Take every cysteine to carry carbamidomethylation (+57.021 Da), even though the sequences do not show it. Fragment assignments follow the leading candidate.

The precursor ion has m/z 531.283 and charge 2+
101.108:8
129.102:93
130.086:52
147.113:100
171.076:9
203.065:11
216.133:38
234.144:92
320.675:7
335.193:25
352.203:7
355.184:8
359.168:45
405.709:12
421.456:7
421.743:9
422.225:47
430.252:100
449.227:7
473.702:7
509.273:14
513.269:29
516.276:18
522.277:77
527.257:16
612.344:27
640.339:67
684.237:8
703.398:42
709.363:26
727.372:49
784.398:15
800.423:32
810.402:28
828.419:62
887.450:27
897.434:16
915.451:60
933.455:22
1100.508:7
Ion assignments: [(147.113, "y1+ +K"), (234.144, "y2+ +S"), (335.193, "y3+ +T"), (422.225, "y4+ +S"), (703.398, "y7+ +PAI"), (352.203, "y7++"), (430.252, "y8++ +R"), (203.065, "b2+ +SD"), (359.168, "b3+ +R"), (527.257, "b5+ +PA"), (640.339, "b6+ +I"), (320.675, "b6++"), (727.372, "b7+ +S"), (828.419, "b8+ +T"), (915.451, "b9+ +S"), (129.102, "y1-H2O+"), (130.086, "y1-NH3+"), (216.133, "y2-H2O+"), (421.743, "y8-NH3++"), (709.363, "b7-H2O+"), (355.184, "b7-H2O++"), (810.402, "b8-H2O+"), (405.709, "b8-H2O++"), (897.434, "b9-H2O+"), (449.227, "b9-H2O++"), (612.344, "a6+"), (800.423, "a8+"), (522.277, "prec-H2O++"), (101.108, "immonium K")]
Proposed peptides: {"SDRPAISTSK": "99%"}
Modifications: none | Molecular formula: C43H76N14O17 | Calculated mass: 1060.5513 Da | Source protein: glutamate synthase (ferredoxin) (AXG93_3217s1470, A0A176VWF3) | Residues: 972-981 | Measured neutral mass: 1060.551 Da | Order not shown by the fragments: S1-D2, P4-A5

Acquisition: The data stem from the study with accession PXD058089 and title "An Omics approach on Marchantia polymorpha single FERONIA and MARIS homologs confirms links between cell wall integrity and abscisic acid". Material from Marchantia polymorpha was analysed. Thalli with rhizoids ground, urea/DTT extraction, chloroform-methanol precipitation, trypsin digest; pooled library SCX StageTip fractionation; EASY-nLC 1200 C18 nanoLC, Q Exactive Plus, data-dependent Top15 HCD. Sample details: run type: fraction series; material: thallus with rhizoids; pooled conditions: Tak-1, Tak-2, Mpfer-1, Mpmri-1; extract: strong cation exchange fractionation; fraction: SCX fraction 8. Digestion: trypsin. Run on Q Exactive Plus, fragmented with HCD.